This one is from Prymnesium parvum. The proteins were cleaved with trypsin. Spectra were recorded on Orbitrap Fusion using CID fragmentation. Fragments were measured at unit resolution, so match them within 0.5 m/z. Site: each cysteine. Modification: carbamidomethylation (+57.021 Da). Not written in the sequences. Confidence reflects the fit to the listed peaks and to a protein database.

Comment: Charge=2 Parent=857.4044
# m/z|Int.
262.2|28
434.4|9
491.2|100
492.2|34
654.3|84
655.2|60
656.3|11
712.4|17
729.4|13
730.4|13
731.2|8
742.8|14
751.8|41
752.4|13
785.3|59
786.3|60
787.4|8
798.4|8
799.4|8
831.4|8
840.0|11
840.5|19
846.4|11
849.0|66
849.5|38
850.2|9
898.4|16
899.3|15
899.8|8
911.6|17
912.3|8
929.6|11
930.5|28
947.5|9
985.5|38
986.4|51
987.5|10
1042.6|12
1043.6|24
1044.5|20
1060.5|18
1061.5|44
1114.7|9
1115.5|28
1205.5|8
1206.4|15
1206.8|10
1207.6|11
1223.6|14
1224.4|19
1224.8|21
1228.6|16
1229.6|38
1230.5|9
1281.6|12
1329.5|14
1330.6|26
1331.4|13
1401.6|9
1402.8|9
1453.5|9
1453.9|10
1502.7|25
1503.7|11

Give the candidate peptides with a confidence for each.
1. IVTATNESLMYGGDSR	confident

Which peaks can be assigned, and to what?
- 262.2: y2
- 491.2: y5
- 654.3: y6
- 785.3: y7
- 898.4: y8
- 985.5: y9
- 1228.6: y11
- 1329.5: y12
- 751.8: y14++
- 729.4: b7
- 929.6: b9
- 1060.5: b10
- 1223.6: b11
- 712.4: b7-NH3
- 798.4: b8-H2O
- 911.6: b9-H2O
- 1042.6: b10-H2O
- 1043.6: b10-NH3
- 492.2: y5 isotope
- 1044.5: b10-NH3 isotope

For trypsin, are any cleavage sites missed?
No missed cleavages.

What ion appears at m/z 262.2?
The signal at m/z 262.2 is annotated y2: the last 2 residues (SR), charge 1+.

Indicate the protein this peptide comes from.
Uncharacterized protein (AB1Y20_009519, A0AB34K4G8), residues 351 to 366.